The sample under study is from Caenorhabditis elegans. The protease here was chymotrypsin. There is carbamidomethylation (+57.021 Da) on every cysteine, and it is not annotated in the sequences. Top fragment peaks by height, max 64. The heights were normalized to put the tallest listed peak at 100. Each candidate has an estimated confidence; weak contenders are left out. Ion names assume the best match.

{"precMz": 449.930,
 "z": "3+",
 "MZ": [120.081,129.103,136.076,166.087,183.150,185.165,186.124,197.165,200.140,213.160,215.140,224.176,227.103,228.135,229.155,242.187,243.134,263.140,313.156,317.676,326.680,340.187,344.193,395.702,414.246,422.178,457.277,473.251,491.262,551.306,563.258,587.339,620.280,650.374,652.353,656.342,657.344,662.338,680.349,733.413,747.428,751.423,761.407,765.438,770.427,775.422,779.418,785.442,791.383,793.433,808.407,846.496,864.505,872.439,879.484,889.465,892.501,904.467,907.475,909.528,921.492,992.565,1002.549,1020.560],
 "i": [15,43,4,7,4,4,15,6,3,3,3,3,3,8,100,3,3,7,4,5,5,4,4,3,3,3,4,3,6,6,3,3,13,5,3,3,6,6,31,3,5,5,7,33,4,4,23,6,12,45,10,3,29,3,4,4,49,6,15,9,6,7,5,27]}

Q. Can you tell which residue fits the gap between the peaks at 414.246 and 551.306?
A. Gap 137.060: histidine (H), residue mass 137.059.

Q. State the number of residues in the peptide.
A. It has 11 residues.

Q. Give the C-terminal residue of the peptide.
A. Residue: leucine or isoleucine (L/I).

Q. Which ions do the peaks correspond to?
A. 229.155 y2; 892.501 b7; 793.433 b6; 765.438 a6; 680.349 b5; 864.505 a7; 1020.560 b8; 228.135 VQ internal; 992.565 a8; 662.338 b5-H2O; 551.306 b4; 1002.549 b8-H2O; 775.422 b6-H2O; 185.165 IV-CO internal; 587.339 y10-H2O^2; 652.353 a5; 200.140 VQ-CO internal; 414.246 b3; 215.140 EI-CO internal; 243.134 EI internal; 213.160 IV internal

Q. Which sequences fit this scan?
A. RKEHEIVQVPL (confidence 0.99)

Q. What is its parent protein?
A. Calcineurin-interacting protein 2 (cnp-2, Q9U2D6), residues 360 to 370.

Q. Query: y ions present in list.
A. y2.

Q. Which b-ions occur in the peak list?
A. b3, b4, b5, b6, b7 and b8.

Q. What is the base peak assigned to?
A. The peak at m/z 229.155 is y2: the last 2 residues (PL), charge 1+.